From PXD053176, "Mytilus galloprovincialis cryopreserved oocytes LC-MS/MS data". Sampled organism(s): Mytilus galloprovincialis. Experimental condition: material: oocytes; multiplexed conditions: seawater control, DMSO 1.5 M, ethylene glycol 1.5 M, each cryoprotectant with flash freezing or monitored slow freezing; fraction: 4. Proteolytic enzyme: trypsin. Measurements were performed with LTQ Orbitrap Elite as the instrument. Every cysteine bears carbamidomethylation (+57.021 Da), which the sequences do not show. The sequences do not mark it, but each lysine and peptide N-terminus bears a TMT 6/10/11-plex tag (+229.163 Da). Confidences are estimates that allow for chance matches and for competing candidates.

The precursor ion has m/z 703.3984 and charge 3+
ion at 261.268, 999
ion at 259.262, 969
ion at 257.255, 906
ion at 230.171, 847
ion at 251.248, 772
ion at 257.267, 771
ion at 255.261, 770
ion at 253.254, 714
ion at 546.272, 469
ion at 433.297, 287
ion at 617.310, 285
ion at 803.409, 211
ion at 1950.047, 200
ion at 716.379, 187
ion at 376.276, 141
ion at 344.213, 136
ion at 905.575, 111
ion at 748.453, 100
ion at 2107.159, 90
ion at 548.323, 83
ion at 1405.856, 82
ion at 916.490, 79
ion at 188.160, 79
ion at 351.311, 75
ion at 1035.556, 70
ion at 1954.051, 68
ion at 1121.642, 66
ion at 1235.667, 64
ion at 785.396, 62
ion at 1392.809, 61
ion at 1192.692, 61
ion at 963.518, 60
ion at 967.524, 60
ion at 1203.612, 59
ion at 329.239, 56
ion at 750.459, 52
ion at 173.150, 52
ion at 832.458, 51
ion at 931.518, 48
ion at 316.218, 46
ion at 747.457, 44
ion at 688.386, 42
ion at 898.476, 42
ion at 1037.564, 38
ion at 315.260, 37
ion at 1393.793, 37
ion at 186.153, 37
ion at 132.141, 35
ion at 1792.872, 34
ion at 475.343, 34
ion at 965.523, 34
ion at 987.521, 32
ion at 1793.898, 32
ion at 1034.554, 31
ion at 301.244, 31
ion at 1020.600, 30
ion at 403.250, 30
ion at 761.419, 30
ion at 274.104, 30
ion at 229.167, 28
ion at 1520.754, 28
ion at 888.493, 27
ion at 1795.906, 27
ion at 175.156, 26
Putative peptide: NSDAVSIATDKDGK
Confidence in the match: 0.99
Also possible: none
Calculated mass: 2107.1729 Da
Precursor mass error: +0.2 ppm
Intensity explained: 30%
Precursor neutral mass: 2107.173 Da
Fragment ions: {"376.276": "y1", "433.297": "y2", "548.323": "y3", "905.575": "y4", "1020.600": "y5", "1192.692": "y7", "1392.809": "y9", "344.213": "b1", "546.272": "b3", "617.310": "b4", "716.379": "b5", "803.409": "b6", "916.490": "b7", "987.521": "b8", "1203.612": "b10", "785.396": "b6-H2O", "898.476": "b7-H2O", "316.218": "a1", "403.250": "a2", "688.386": "a5", "888.493": "a7", "274.104": "SDA internal", "230.171": "cleaved tag"}